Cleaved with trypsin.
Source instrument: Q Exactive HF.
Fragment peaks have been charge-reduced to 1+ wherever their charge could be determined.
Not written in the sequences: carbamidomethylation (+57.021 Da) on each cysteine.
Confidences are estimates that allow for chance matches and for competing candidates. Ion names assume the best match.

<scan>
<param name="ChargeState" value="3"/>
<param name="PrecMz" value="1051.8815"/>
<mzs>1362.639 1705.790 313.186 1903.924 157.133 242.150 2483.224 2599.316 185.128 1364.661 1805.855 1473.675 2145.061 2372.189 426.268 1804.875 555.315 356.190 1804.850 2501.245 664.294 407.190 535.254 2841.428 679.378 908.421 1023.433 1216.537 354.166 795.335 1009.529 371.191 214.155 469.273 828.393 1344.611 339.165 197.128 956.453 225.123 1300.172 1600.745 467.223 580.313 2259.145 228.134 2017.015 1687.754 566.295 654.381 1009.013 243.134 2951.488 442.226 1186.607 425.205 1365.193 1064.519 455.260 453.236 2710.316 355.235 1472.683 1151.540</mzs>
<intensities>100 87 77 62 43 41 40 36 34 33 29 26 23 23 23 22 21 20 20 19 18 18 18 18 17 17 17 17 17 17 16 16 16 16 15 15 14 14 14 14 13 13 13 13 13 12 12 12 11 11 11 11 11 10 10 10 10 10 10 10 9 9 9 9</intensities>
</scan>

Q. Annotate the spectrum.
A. 157.133: a2, 185.128: b2, 214.155: int(LQ-CO), 225.123: int(LE-H2O), 228.134: int(VQ), 242.150: int(LQ), 243.134: int(LE), 313.186: b3, 355.235: int(LQL), 356.190: int(QNL), 371.191: int(QLE), 407.190: y3, 426.268: b4, 455.260: int(VQNL), 469.273: int(NLQI), 535.254: y4, 555.315: b5, 654.381: b6, 664.294: y5, 795.335: y6, 908.421: y7, 1009.013: y17++, 1064.519: y18-NH3++, 1151.540: y9, 1186.607: y20++, 1300.172: y22++, 1344.611: y11-H2O, 1362.639: y11, 1472.683: y12-H2O, 1473.675: y12-NH3, 1600.745: y13-H2O, 1687.754: y14-H2O, 1705.790: y14, 1804.850: y15, 1805.855: y15 isotope, 1903.924: y16, 2017.015: y17, 2145.061: y18, 2372.189: y20, 2483.224: y21-NH3, 2599.316: y22, 2710.316: y23-H2O, 2841.428: y24, 2951.488: y25-H2O

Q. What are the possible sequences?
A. ALQLEVQNLQIVVSQQPNKDIMEQMEK (99%)

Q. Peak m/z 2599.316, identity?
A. Peak at m/z 2599.316, assigned y22: the last 22 residues (VQNLQIVVSQQPNKDIMEQMEK), charge 1+.

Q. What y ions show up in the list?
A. y3, y4, y5, y6, y7, y9, y11, y14, y15, y16, y17, y18, y20, y22 and y24.